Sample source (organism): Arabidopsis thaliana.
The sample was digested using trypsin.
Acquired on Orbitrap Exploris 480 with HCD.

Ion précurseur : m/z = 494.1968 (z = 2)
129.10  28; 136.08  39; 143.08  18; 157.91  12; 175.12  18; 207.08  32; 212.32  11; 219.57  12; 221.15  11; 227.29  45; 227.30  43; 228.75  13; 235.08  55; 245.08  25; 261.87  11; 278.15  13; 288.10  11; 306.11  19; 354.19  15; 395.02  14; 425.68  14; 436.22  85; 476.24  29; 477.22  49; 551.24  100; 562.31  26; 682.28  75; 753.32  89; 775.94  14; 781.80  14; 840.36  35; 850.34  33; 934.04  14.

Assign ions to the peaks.
551.24 = y5 | 753.32 = y7 | 436.22 = y4 | 682.28 = y6 | 235.08 = b2 | 840.36 = y8 | 207.08 = a2 | 306.11 = b3 | 175.12 = y1 | 288.10 = b3-H2O

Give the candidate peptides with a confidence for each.
M(+15.99)SAMDSSSR 0.99

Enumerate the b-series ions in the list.
b2 and b3.

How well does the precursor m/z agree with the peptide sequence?
Calculation gives m/z 494.1971, hence an error of -0.7 ppm.